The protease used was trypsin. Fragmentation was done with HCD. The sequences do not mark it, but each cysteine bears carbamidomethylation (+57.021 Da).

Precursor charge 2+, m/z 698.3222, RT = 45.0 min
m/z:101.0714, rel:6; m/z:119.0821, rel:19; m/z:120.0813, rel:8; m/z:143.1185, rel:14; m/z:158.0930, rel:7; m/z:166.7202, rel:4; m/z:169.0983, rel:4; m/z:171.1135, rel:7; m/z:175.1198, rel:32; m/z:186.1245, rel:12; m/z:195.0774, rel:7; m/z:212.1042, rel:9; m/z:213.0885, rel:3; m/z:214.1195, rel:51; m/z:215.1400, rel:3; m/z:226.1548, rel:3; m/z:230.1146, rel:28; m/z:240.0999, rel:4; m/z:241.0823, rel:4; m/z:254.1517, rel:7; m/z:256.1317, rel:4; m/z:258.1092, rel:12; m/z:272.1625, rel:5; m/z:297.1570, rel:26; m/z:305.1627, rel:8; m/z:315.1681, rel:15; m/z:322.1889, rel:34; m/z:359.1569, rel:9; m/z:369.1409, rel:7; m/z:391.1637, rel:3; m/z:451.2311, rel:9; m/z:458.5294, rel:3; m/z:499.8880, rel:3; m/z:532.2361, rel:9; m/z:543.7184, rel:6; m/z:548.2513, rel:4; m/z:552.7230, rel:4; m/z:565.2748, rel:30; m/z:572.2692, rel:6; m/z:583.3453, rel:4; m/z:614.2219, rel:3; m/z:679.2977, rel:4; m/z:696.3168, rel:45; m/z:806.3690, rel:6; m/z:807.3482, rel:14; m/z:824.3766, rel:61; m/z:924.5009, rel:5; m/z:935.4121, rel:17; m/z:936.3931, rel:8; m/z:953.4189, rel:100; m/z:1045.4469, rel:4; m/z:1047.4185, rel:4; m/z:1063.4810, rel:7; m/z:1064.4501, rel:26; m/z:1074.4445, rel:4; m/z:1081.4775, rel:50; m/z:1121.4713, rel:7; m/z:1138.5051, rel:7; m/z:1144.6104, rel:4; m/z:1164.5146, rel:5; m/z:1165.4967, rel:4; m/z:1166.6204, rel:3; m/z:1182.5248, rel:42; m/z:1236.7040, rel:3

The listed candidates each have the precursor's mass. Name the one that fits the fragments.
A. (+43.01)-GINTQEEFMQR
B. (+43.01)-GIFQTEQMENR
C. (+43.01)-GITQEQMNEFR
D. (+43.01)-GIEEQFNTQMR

The answer is C.

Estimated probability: 99%
Explained peaks:
y7	953.4189
y6	824.3766
b2	214.1195
y8	1081.4775
y5	696.3168
y9	1182.5248
y2	322.1889
y1	175.1198
y4	565.2748
int TQ	230.1146
y8-NH3	1064.4501
b3-H2O	297.1570
y7-H2O	935.4121
b3	315.1681
y6-NH3	807.3482
int QE	258.1092
a2	186.1245
y8-H2O++	532.2361
int TQ-H2O	212.1042
y3	451.2311
int TQE	359.1569
y2-NH3	305.1627
imm F	120.0813
y7-NH3	936.3931
y1-NH3	158.0930
y6-H2O	806.3690
imm Q	101.0714
b5	572.2692
y9-H2O	1164.5146
int QE-H2O	240.0999
y4-NH3	548.2513
y9-NH3	1165.4967
int IT	215.1400
int NEF	391.1637